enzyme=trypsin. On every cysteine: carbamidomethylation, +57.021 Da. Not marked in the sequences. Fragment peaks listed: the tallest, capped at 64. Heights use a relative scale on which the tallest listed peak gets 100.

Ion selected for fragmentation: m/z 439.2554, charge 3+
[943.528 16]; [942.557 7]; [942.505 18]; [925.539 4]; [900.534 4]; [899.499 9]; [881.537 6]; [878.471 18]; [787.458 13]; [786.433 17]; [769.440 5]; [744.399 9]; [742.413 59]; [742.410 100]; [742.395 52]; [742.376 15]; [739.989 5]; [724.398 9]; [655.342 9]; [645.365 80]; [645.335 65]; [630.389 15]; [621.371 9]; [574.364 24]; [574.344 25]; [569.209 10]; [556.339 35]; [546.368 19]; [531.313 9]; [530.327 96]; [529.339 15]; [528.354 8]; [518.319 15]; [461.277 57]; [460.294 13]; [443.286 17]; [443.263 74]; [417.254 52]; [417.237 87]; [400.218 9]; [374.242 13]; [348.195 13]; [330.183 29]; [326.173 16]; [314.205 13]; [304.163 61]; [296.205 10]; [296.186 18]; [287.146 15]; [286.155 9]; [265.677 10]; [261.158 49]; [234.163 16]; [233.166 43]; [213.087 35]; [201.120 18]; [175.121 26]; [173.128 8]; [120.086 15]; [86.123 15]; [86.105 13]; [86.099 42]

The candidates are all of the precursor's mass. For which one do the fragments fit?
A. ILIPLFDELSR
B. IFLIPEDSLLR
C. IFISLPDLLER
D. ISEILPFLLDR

Candidate C, IFISLPDLLER.

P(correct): 99%
Fragment assignments:
86.099: immonium L/I
175.121: y(1)
213.087: int PD
233.166: a(2)
261.158: b(2)
286.155: y(2)-H2O
304.163: y(2)
314.205: int ISL
326.173: int LPD
330.183: int FIS-H2O
348.195: int FIS
374.242: b(3)
400.218: y(3)-NH3
443.263: b(4)-H2O
461.277: b(4)
530.327: y(4)
546.368: a(5)
556.339: b(5)-H2O
574.364: b(5)
645.365: y(5)
724.398: y(6)-H2O
742.410: y(6)
786.433: b(7)